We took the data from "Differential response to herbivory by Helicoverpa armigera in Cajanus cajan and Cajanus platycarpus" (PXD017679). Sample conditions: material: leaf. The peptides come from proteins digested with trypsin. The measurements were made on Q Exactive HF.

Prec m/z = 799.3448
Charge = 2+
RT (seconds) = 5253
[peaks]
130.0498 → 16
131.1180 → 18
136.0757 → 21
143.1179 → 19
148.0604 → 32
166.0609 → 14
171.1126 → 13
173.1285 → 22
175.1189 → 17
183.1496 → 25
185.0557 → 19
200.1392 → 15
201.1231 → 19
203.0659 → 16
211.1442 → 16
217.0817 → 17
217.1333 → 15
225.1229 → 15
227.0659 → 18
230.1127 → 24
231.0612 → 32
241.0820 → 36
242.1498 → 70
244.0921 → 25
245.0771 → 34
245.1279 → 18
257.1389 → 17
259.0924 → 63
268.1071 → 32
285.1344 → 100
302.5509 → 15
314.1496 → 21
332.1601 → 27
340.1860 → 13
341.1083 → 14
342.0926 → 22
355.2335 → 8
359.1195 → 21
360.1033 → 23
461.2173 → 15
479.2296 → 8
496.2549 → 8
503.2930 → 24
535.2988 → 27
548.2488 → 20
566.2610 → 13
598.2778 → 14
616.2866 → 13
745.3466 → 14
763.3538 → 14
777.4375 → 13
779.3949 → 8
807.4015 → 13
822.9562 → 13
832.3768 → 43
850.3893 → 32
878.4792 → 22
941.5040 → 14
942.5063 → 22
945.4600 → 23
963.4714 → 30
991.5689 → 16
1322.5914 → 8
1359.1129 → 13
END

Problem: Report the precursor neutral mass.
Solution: Applying (m/z − 1.00728) × 2 yields 1596.675 Da.

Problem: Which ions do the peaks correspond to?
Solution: y1 +E = 148.0604, b2 +FH = 285.1344, b5 +PFS = 616.2866, b6 +F = 763.3538, b7 +S = 850.3893, b8 +L = 963.4714, y1-18 = 130.0498, y2-18 = 259.0924, b5-18 = 598.2778, b6-18 = 745.3466, b7-18 = 832.3768, b8-18 = 945.4600, a2 = 257.1389, int PFS-18 = 314.1496, int PFS = 332.1601, int DDE-18 = 342.0926, int QDD = 359.1195, int DDE = 360.1033, int PFSF = 479.2296, int PFSFS = 566.2610

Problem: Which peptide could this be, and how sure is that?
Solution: FHPFSFSLQDDEE
Probability: 99%
Likely interfering peptide: IQIIGVEPLESNILTGGKPGPHK, 3+, precursor 799.79. Ions: b2 = 242.1498, b3 = 355.2335, y5 = 535.2988, y8 = 777.4375, y9 = 878.4792, y10 = 991.5689